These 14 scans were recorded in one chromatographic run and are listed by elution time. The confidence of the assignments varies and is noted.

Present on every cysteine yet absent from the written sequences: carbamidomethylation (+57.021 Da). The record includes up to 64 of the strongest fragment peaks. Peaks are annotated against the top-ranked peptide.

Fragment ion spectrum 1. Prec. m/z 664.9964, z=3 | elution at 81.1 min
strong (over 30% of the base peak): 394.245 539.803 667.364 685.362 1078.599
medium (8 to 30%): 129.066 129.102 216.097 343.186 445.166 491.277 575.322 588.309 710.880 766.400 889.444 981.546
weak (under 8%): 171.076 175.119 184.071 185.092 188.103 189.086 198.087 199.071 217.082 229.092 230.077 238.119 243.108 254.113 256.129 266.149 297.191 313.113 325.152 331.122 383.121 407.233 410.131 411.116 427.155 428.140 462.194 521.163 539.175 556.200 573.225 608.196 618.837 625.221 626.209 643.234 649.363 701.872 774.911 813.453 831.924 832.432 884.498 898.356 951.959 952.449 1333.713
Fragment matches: 175.12 (y1), 588.31 (y5), 685.36 (y6), 343.19 (y6²⁺), 813.45 (y7), 407.23 (y7²⁺), 884.50 (y8), 981.55 (y9), 491.28 (y9²⁺), 1078.60 (y10), 539.80 (y10²⁺), 575.32 (y11²⁺), 618.84 (y12²⁺), 1333.71 (y13), 667.36 (y13²⁺), 710.88 (y14²⁺), 774.91 (y15²⁺), 831.92 (y16²⁺), 889.44 (y17²⁺), 216.10 (b2), 331.12 (b3), 445.17 (b4), 573.23 (b5), 701.87 (y14-H2O²⁺), 766.40 (y15-NH3²⁺), 198.09 (b2-H2O), 199.07 (b2-NH3), 313.11 (b3-H2O), 427.16 (b4-H2O), 428.14 (b4-NH3), 556.20 (b5-NH3), 643.23 (b6-NH3), 898.36 (b9-NH3), 188.10 (a2), 171.08 (internal-ST-H2O), 185.09 (internal-SP), 189.09 (internal-ST), 230.08 (internal-NN(deam)), 238.12 (internal-PSA-H2O), 243.11 (internal-NQ), 256.13 (internal-PSA), 266.15 (internal-APP), 297.19 (internal-PAK), 394.25 (internal-PPAK), 832.43 (y16²⁺ isotope)
Ranking:
* TNN(deam)NQSPSAPPAKPPSTQR: 90%
* TNNN(deam)QSPSAPPAKPPSTQR: 5%
The site of the modification is ambiguous.
Backbone bonds with an ion: 14 of 18
From protein: A-kinase anchor protein 4 (AKAP4, Q5JQC9)
Observed mass: 1991.967 Da
Residues the ladder does not order: T1-N2, P15-Q18

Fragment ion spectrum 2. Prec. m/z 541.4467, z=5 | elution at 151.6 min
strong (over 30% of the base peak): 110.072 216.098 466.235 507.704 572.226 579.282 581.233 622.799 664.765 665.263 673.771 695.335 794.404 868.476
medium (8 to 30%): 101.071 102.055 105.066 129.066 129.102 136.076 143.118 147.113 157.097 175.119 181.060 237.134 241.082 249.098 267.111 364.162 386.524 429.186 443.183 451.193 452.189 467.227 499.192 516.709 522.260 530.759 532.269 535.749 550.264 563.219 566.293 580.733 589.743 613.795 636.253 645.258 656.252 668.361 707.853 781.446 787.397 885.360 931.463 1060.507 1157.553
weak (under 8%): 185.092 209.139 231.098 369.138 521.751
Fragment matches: 175.12 (y1), 467.23 (y3), 566.29 (y4), 695.34 (y5), 794.40 (y6), 931.46 (y7), 466.24 (y7²⁺), 1060.51 (y8), 530.76 (y8²⁺), 1157.55 (y9), 579.28 (y9²⁺), 386.52 (y9³⁺), 622.80 (y10²⁺), 707.85 (y12²⁺), 581.23 (b5), 452.19 (b8²⁺), 516.71 (b9²⁺), 645.26 (b11²⁺), 673.77 (b12²⁺), 521.75 (y8-H2O²⁺), 613.80 (y10-H2O²⁺), 241.08 (b2-H2O), 369.14 (b3-H2O), 563.22 (b5-H2O), 885.36 (b8-H2O), 443.18 (b8-H2O²⁺), 507.70 (b9-H2O²⁺), 572.23 (b10-H2O²⁺), 636.25 (b11-H2O²⁺), 664.77 (b12-H2O²⁺), 665.26 (b12-NH3²⁺), 102.06 (a1), 231.10 (a2), 157.10 (internal-SP-CO), 185.09 (internal-SP), 209.14 (internal-HV-CO), 237.13 (internal-HV), 249.10 (internal-EH-H2O), 267.11 (internal-EH), 364.16 (internal-PEH), 451.19 (internal-SPEH), 101.07 (Q immonium), 110.07 (H immonium), 136.08 (Y immonium)
Ranking:
* Q(deam)EQGHHGQEEQGLSPEHVEVYER: 45%
* QEQGHHGQ(deam)EEQGLSPEHVEVYER: 35%
* QEQ(deam)GHHGQEEQGLSPEHVEVYER: 15%
The site of the modification is ambiguous.
From protein: Protamine-2 (PRM2, P04554)
Observed mass: 2702.197 Da

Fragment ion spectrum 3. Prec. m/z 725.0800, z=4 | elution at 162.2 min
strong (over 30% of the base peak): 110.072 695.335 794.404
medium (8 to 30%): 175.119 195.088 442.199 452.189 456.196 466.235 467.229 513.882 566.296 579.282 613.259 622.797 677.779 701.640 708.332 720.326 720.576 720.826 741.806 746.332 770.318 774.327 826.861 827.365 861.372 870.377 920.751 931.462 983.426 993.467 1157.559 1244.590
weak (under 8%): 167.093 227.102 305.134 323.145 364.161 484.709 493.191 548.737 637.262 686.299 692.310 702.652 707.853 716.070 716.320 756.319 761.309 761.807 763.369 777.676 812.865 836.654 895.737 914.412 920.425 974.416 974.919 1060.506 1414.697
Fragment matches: 175.12 (y1), 467.23 (y3), 566.30 (y4), 695.34 (y5), 794.40 (y6), 931.46 (y7), 466.24 (y7²⁺), 1060.51 (y8), 1157.56 (y9), 579.28 (y9²⁺), 1244.59 (y10), 622.80 (y10²⁺), 1414.70 (y12), 707.85 (y12²⁺), 993.47 (y17²⁺), 708.33 (y18³⁺), 920.43 (y24³⁺), 195.09 (b2), 323.15 (b3), 452.19 (b4), 637.26 (b6), 774.33 (b7), 456.20 (b8²⁺), 484.71 (b9²⁺), 548.74 (b10²⁺), 613.26 (b11²⁺), 677.78 (b12²⁺), 741.81 (b13²⁺), 770.32 (b14²⁺), 513.88 (b14³⁺), 826.86 (b15²⁺), 870.38 (b16²⁺), 983.43 (b18²⁺), 701.64 (b19³⁺), 777.68 (b21³⁺), 763.37 (y13-NH3²⁺), 305.13 (b3-H2O), 756.32 (b7-H2O), 761.31 (b14-H2O²⁺), 761.81 (b14-NH3²⁺), 861.37 (b16-H2O²⁺), 974.42 (b18-H2O²⁺), 974.92 (b18-NH3²⁺), 167.09 (a2), 746.33 (a7), 720.33 (p-H2O⁴⁺), 720.58 (p-NH3⁴⁺), 227.10 (internal-PE), 364.16 (internal-PEH), 110.07 (H immonium), 720.83 (p-NH3⁴⁺ isotope), 827.37 (b15²⁺ isotope), 920.75 (y24³⁺ isotope)
Ranking:
* HGQEQGHHGQEEQGLSPEHVEVYER as its M+1 isotope: 90%
Backbone bonds with an ion: 22 of 24
From protein: Protamine-2 (PRM2, P04554)
Observed mass: 2896.291 Da (M+1 peak)
Residues the ladder does not order: Q5-G6, Y23-E24

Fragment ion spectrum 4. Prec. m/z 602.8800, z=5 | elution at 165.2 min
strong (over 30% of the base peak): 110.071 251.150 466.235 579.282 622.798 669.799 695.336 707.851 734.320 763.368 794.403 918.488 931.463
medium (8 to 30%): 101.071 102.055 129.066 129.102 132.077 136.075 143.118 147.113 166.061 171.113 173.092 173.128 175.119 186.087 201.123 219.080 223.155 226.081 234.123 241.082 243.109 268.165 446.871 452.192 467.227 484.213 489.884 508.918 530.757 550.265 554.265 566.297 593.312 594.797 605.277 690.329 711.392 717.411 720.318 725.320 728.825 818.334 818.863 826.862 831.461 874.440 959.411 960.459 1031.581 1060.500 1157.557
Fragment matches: 175.12 (y1), 467.23 (y3), 566.30 (y4), 695.34 (y5), 794.40 (y6), 931.46 (y7), 466.24 (y7²⁺), 1060.50 (y8), 530.76 (y8²⁺), 1157.56 (y9), 579.28 (y9²⁺), 622.80 (y10²⁺), 707.85 (y12²⁺), 251.15 (b2), 605.28 (b11²⁺), 669.80 (b12²⁺), 446.87 (b12³⁺), 734.32 (b13²⁺), 489.88 (b13³⁺), 826.86 (b15²⁺), 763.37 (y13-NH3²⁺), 725.32 (b13-H2O²⁺), 223.16 (a2), 143.12 (internal-GL-CO), 171.11 (internal-GL), 173.13 (internal-LS-CO), 186.09 (internal-GQ), 201.12 (internal-LS), 452.19 (internal-HGQE), 101.07 (Q immonium), 102.06 (E immonium), 110.07 (H immonium), 136.08 (Y immonium)
Ranking:
* LHGQEQGHHGQEEQGLSPEHVEVYER as its M+1 isotope: 55%
* LHGQEQGHHGQEEQ(deam)GLSPEHVEVYER: 35%
Either deamidation, or the instrument picked a heavier isotope.
From protein: Protamine-2 (PRM2, P04554)
Observed mass: 3009.364 Da (M+1 peak)

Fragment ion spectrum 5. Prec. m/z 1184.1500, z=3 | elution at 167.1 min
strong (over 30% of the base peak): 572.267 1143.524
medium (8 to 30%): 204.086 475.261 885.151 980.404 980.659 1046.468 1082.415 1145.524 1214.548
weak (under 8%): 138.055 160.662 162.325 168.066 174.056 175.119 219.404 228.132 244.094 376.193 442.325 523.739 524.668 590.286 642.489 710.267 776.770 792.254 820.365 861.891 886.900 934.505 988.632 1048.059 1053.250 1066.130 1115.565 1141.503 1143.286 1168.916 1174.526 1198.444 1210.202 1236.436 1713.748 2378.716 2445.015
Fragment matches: 175.12 (y1), 376.19 (y3), 475.26 (y4), 590.29 (y5), 820.37 (y7), 1046.47 (y9), 523.74 (y9²⁺), 1143.52 (y10), 572.27 (y10²⁺), 1214.55 (y11), 710.27 (b7), 1198.44 (b11), 244.09 (internal-EN)
Ranking:
* AHEGEGEEETENNDSETAENYAPPETEDVSNR as its M+1 isotope: 85%
Backbone bonds with an ion: 10 of 31
From protein: Sperm acrosome membrane-associated protein 1 (SPACA1, Q9HBV2)
Observed mass: 3549.428 Da (M+1 peak)
Residues the ladder does not order: A1-E7, E8-E11, N12-Y21, P24-E25, T26-E27, S30-N31

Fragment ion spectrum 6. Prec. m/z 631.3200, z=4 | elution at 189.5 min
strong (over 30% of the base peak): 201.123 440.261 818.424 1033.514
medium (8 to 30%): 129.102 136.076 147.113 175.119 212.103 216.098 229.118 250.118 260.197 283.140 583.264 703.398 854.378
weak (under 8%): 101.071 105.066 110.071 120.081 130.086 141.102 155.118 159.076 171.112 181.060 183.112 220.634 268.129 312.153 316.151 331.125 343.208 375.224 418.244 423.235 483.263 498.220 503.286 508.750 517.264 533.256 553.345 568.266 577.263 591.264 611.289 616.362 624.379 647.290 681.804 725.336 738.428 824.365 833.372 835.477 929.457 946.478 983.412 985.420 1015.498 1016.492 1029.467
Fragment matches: 147.11 (y1), 260.20 (y2), 375.22 (y3), 503.29 (y4), 616.36 (y5), 703.40 (y6), 818.42 (y7), 946.48 (y8), 1033.51 (y9), 517.26 (y9²⁺), 129.10 (y1-H2O), 130.09 (y1-NH3), 929.46 (y8-NH3), 1015.50 (y9-H2O), 1016.49 (y9-NH3), 508.75 (y9-NH3²⁺), 316.15 (a3), 331.13 (internal-SQD), 101.07 (Q immonium), 136.08 (Y immonium)
Ranking:
* (ac)-ATEVLSGYLERDISQDSLQDIK: 90%
Backbone bonds with an ion: 9 of 21
From protein: E3 ubiquitin-protein ligase ARIH1 (ARIH1, Q9Y4X5)
Observed mass: 2521.251 Da
Residues the ladder does not order: A1-I13

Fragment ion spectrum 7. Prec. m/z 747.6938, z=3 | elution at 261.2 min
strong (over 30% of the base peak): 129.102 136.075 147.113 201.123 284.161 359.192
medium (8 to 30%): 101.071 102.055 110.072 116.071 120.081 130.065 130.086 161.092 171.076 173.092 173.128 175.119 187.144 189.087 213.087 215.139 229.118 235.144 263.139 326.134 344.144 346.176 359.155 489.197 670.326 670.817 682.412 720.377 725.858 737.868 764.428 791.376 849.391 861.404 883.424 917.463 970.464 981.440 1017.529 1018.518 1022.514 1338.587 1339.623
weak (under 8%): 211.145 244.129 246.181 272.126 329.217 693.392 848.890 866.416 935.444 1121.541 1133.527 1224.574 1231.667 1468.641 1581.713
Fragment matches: 147.11 (y1), 359.19 (y3), 682.41 (y6), 1339.62 (y12), 670.33 (y12²⁺), 791.38 (y14²⁺), 848.89 (y15²⁺), 970.46 (y18²⁺), 189.09 (b2), 129.10 (y1-H2O), 130.09 (y1-NH3), 244.13 (y2-H2O), 171.08 (b2-H2O), 284.16 (b3-H2O), 161.09 (a2), 272.13 (internal-GVD), 359.16 (internal-SGVD), 102.06 (E immonium), 110.07 (H immonium), 849.39 (y15²⁺ isotope)
Ranking:
* STLSGVDLEN(deam)GTCSHPLIPDK: 90%
Backbone bonds with an ion: 8 of 20
From protein: Isoleucine--tRNA ligase, mitochondrial (IARS2, Q9NSE4)
Observed mass: 2240.060 Da
Residues the ladder does not order: S1-T2, S4-V6, L8-E9, N10-H15, P16-I18, P19-D20

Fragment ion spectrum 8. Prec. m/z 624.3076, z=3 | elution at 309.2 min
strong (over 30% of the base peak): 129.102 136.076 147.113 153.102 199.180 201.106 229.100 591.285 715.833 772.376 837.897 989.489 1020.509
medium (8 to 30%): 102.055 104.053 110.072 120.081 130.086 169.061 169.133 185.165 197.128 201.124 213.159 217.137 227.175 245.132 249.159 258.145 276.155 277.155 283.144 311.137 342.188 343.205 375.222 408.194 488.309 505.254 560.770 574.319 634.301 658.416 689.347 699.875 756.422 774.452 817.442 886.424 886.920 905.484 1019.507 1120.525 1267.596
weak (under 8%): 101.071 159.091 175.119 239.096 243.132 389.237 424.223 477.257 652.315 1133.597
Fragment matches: 147.11 (y1), 276.16 (y2), 389.24 (y3), 574.32 (y5), 689.35 (y6), 817.44 (y7), 989.49 (y9), 1120.53 (y10), 560.77 (y10²⁺), 1267.60 (y11), 634.30 (y11²⁺), 715.83 (y12²⁺), 772.38 (y13²⁺), 837.90 (y14²⁺), 886.42 (y15²⁺), 591.29 (y15³⁺), 197.13 (b2), 129.10 (y1-H2O), 130.09 (y1-NH3), 258.15 (y2-H2O), 169.13 (a2), 201.11 (internal-PM-CO), 217.14 (internal-ML-CO), 229.10 (internal-PM), 243.13 (internal-LE), 245.13 (internal-ML), 249.16 (internal-LY-CO), 277.16 (internal-LY), 283.14 (internal-YF-CO), 311.14 (internal-YF), 408.19 (internal-MLY), 424.22 (internal-LYF), 652.32 (internal-PMLYF), 101.07 (Q immonium), 102.06 (E immonium), 104.05 (M immonium), 120.08 (F immonium), 136.08 (Y immonium), 886.92 (y15²⁺ isotope)
Ranking:
* VPMLYFMGDKDGQLEK: 99%
Backbone bonds with an ion: 13 of 15
From protein: A-kinase anchor protein 4 (AKAP4, Q5JQC9)
Observed mass: 1869.901 Da
Residues the ladder does not order: G8-D9, G12-Q13

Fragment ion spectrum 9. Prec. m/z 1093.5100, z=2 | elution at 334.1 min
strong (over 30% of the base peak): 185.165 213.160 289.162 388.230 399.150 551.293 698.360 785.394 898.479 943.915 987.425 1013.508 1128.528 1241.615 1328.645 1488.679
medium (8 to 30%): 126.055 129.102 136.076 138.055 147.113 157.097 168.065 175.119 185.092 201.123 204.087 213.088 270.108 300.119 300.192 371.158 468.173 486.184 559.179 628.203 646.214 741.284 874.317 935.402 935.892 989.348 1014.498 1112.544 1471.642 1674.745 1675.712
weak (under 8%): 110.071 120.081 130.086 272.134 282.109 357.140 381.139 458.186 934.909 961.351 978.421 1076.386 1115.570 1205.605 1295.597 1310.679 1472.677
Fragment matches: 175.12 (y1), 289.16 (y2), 388.23 (y3), 551.29 (y4), 698.36 (y5), 785.39 (y6), 898.48 (y7), 1013.51 (y8), 1128.53 (y9), 1241.62 (y10), 1328.65 (y11), 1674.75 (y14), 943.92 (y16²⁺), 987.43 (y17²⁺), 213.16 (b2), 300.19 (b3), 272.13 (y2-NH3), 1471.64 (y12-NH3), 934.91 (y16-H2O²⁺), 935.40 (y16-NH3²⁺), 978.42 (y17-H2O²⁺), 185.17 (a2), 157.10 (internal-SP-CO), 185.09 (internal-SP), 201.12 (internal-IS), 213.09 (internal-PD), 270.11 (internal-PDG), 282.11 (internal-SPD-H2O), 300.12 (internal-SPD), 357.14 (internal-SPDG), 399.15 (internal-PDGE), 559.18 (internal-PDGEC), 646.21 (internal-PDGECS), 120.08 (F immonium), 136.08 (Y immonium)
Ranking:
* VISPDGECSIDDLSFYVNR: 99%
Backbone bonds with an ion: 14 of 18
From protein: A-kinase anchor protein 4 (AKAP4, Q5JQC9)
Observed mass: 2185.005 Da
Residues the ladder does not order: V1-I2, P4-D5, G6-C8

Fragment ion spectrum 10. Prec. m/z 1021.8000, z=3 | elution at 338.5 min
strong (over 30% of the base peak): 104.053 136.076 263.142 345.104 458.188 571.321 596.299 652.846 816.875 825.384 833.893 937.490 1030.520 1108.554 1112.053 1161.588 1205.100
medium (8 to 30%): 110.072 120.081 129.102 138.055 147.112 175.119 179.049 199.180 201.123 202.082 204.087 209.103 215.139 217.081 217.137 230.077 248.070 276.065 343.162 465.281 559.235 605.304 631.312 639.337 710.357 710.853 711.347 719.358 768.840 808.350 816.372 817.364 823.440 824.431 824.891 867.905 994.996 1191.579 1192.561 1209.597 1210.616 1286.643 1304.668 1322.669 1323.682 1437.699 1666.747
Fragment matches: 175.12 (y1), 571.32 (y9²⁺), 1304.67 (y10), 652.85 (y10²⁺), 710.36 (y11²⁺), 937.49 (y15²⁺), 995.00 (y16²⁺), 1030.52 (y17²⁺), 1112.05 (y18²⁺), 1161.59 (y19²⁺), 1205.10 (y20²⁺), 1286.64 (y21²⁺), 217.08 (b2), 343.16 (internal-DQV), 104.05 (M immonium), 136.08 (Y immonium), 710.85 (y11²⁺ isotope)
Ranking:
* SEN(deam)CYSVYADQVNIDYLMNRPQNLR: 95%
Backbone bonds with an ion: 12 of 24
From protein: A-kinase anchor protein 4 (AKAP4, Q5JQC9)
Observed mass: 3062.378 Da
Residues the ladder does not order: S1-E2, N3-C4, Q11-I14, L17-L24

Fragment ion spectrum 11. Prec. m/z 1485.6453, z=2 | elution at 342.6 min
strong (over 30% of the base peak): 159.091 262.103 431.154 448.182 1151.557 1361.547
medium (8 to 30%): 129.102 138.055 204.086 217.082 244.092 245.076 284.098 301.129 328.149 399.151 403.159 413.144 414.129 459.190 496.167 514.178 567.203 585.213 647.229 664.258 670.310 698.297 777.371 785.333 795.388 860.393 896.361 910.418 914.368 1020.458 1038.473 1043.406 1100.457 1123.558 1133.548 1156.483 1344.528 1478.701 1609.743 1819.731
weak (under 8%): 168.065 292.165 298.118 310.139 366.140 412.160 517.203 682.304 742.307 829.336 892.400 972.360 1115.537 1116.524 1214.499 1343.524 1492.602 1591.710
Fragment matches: 262.10 (y2), 448.18 (y3), 664.26 (y5), 1361.55 (y12), 1819.73 (y16), 292.17 (b2), 682.30 (b6), 795.39 (b7), 910.42 (b8), 1038.47 (b9), 1151.56 (b10), 1478.70 (b13), 1609.74 (b14), 244.09 (y2-H2O), 245.08 (y2-NH3), 431.15 (y3-NH3), 647.23 (y5-NH3), 1344.53 (y12-NH3), 777.37 (b7-H2O), 892.40 (b8-H2O), 1020.46 (b9-H2O), 1133.55 (b10-H2O), 1123.56 (a10), 217.08 (internal-SE), 301.13 (internal-WN), 310.14 (internal-PTE-H2O), 328.15 (internal-PTE), 399.15 (internal-PGED), 403.16 (internal-SEW), 459.19 (internal-PTEM), 514.18 (internal-PGEDD), 517.20 (internal-SEWN), 585.21 (internal-PGEDDA), 159.09 (W immonium)
Ranking:
* YKDSTSLDQLPTEMPGEDDALSEWNE: 90%
Backbone bonds with an ion: 11 of 25
From protein: Sperm acrosome membrane-associated protein 1 (SPACA1, Q9HBV2)
Observed mass: 2969.276 Da
Residues the ladder does not order: Y1-K2, D3-S6, P11-E13, P15-L21, S22-E23, N25-E26

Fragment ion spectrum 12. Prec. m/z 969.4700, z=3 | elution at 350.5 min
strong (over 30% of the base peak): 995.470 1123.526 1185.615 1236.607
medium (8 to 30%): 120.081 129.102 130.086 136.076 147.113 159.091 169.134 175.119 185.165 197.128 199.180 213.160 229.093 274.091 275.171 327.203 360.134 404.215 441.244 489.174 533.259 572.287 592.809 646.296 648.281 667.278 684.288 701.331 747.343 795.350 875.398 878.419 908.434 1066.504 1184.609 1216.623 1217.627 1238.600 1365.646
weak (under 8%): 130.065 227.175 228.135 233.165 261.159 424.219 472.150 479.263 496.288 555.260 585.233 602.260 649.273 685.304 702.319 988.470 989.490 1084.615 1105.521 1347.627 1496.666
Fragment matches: 147.11 (y1), 275.17 (y3), 404.22 (y4), 533.26 (y5), 648.28 (y6), 795.35 (y7), 908.43 (y8), 995.47 (y9), 1066.50 (y10), 1123.53 (y11), 1236.61 (y12), 1365.65 (y13), 129.10 (y1-H2O), 130.09 (y1-NH3), 1105.52 (y11-H2O), 1347.63 (y13-H2O), 185.17 (internal-VL-CO), 213.16 (internal-VL), 233.17 (internal-FL-CO), 261.16 (internal-FL), 120.08 (F immonium), 136.08 (Y immonium)
Ranking:
* GGMAYTFLKVLN(deam)NMEIGASLFDEEGAK: 60%
* GGMAYTFLKVLNN(deam)MEIGASLFDEEGAK: 35%
The site of the modification is ambiguous.
From protein: Phosphoglycerate kinase 2 (PGK2, P07205)
Observed mass: 2905.388 Da

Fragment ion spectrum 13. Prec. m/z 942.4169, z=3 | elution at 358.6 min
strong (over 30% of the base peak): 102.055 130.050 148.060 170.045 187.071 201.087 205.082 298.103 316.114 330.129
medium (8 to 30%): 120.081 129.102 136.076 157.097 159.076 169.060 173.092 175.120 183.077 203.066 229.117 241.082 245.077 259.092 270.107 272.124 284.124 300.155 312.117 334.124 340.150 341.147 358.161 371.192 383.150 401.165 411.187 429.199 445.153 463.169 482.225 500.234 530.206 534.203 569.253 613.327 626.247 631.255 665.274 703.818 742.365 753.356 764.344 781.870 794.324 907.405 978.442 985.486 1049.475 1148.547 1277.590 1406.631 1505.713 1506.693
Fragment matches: 148.06 (y1), 205.08 (y2), 334.12 (y3), 463.17 (y4), 534.20 (y5), 245.08 (b2), 358.16 (b3), 429.20 (b4), 500.23 (b5), 742.37 (b7), 985.49 (b9), 1148.55 (b10), 1277.59 (b11), 1406.63 (b12), 703.82 (b12²⁺), 1505.71 (b13), 753.36 (b13²⁺), 781.87 (b14²⁺), 130.05 (y1-H2O), 187.07 (y2-H2O), 316.11 (y3-H2O), 445.15 (y4-H2O), 340.15 (b3-H2O), 411.19 (b4-H2O), 482.23 (b5-H2O), 102.06 (a1), 129.10 (internal-VG-CO), 157.10 (internal-VG), 173.09 (internal-EA-CO), 183.08 (internal-EA-H2O), 201.09 (internal-EA), 203.07 (internal-DS), 229.12 (internal-DL), 241.08 (internal-EE-H2O), 259.09 (internal-EE), 272.12 (internal-GVD), 300.16 (internal-DLA), 312.12 (internal-EAE-H2O), 330.13 (internal-EAE), 371.19 (internal-DLAA), 401.17 (internal-EAEA), 136.08 (Y immonium)
Ranking:
* EDLAALEKDYEEVGVDSVEAEAEEGE: 99%
Backbone bonds with an ion: 16 of 25
Observed mass: 2824.229 Da
Residues the ladder does not order: E1-D2, L6-E7, K8-D9, V15-E21

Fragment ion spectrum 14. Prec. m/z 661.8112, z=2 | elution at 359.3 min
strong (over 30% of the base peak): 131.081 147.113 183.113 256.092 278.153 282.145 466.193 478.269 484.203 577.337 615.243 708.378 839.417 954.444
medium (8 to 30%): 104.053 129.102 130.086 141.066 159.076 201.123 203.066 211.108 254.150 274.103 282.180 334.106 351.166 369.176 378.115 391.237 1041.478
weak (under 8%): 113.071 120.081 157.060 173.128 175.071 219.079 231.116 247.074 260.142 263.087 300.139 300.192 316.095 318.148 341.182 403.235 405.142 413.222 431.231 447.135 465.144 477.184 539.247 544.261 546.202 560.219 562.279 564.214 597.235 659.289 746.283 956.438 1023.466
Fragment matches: 147.11 (y1), 278.15 (y2), 391.24 (y3), 478.27 (y4), 577.34 (y5), 708.38 (y6), 839.42 (y7), 954.44 (y8), 1041.48 (y9), 211.11 (b2), 282.15 (b3), 369.18 (b4), 484.20 (b5), 615.24 (b6), 746.28 (b7), 129.10 (y1-H2O), 130.09 (y1-NH3), 260.14 (y2-H2O), 1023.47 (y9-H2O), 351.17 (b4-H2O), 466.19 (b5-H2O), 597.24 (b6-H2O), 183.11 (a2), 254.15 (a3), 341.18 (a4), 131.08 (internal-AS-CO), 141.07 (internal-AS-H2O), 159.08 (internal-AS), 173.13 (internal-SL-CO), 175.07 (internal-SD-CO), 201.12 (internal-SL), 203.07 (internal-SD), 219.08 (internal-DM-CO), 231.12 (internal-MV), 247.07 (internal-DM), 256.09 (internal-ASD-H2O), 263.09 (internal-MM), 274.10 (internal-ASD), 282.18 (internal-VSL-H2O), 300.14 (internal-MVS-H2O), 300.19 (internal-VSL), 316.10 (internal-SDM-H2O), 318.15 (internal-MVS), 334.11 (internal-SDM), 378.12 (internal-DMM), 405.14 (internal-ASDM), 431.23 (internal-MVSL), 465.14 (internal-SDMM), 477.18 (internal-DMMV), 104.05 (M immonium)
Ranking:
* (pyro)-QVASDMMVSLMK: 99%
Backbone bonds with an ion: 10 of 11
From protein: A-kinase anchor protein 4 (AKAP4, Q5JQC9)
Observed mass: 1321.608 Da
Residues the ladder does not order: Q1-V2

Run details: The biological material was derived from Homo sapiens. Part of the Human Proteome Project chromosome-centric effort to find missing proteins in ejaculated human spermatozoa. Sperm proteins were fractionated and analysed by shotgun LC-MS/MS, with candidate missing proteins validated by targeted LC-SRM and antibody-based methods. Experimental condition: material: ejaculated spermatozoa. Fragmentation technique: HCD.